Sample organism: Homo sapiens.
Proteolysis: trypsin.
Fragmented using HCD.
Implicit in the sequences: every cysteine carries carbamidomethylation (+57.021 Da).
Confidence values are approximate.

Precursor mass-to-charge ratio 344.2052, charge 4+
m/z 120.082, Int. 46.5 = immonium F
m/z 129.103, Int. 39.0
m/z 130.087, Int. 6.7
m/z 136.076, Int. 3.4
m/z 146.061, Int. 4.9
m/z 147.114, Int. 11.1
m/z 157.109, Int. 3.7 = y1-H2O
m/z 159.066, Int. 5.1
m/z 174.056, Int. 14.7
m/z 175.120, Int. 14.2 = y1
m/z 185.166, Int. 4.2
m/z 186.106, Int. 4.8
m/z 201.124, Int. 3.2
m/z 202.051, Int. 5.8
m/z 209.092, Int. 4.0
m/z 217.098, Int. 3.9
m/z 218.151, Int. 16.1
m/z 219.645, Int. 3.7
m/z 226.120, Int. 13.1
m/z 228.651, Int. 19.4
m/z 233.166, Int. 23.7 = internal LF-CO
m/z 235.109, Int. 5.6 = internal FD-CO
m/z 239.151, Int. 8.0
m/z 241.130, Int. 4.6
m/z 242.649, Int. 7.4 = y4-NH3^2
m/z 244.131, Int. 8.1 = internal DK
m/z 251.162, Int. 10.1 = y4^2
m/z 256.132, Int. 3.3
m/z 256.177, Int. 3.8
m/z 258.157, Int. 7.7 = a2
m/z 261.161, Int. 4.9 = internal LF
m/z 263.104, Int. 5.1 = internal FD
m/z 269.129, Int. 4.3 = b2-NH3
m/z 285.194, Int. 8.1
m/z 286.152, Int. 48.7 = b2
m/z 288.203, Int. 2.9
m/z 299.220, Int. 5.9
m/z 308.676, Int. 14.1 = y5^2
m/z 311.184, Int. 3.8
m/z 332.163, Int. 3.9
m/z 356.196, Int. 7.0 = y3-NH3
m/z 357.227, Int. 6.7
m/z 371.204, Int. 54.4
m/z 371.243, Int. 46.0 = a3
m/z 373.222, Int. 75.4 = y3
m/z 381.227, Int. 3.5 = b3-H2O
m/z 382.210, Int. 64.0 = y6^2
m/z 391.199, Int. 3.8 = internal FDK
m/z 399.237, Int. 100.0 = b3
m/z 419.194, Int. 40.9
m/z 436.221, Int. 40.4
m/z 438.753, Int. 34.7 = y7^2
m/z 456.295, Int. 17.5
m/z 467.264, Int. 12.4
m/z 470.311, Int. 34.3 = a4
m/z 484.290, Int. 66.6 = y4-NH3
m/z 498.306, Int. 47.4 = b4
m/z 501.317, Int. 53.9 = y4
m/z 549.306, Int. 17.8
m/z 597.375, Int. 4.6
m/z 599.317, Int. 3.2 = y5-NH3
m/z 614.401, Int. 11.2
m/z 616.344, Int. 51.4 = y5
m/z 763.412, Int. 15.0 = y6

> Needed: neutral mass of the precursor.
A neutral mass of 1372.792 Da follows from (m/z − 1.00728) × 4.

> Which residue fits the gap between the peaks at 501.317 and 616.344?
The difference is 115.027, which corresponds to aspartate (D), residue mass 115.027.

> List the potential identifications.
RELVLFDKPTR
Estimated probability: 0.99
Runners-up: none

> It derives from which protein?
Divergent protein kinase domain 1B (DIPK1B, Q5VUD6), residues 135 to 145.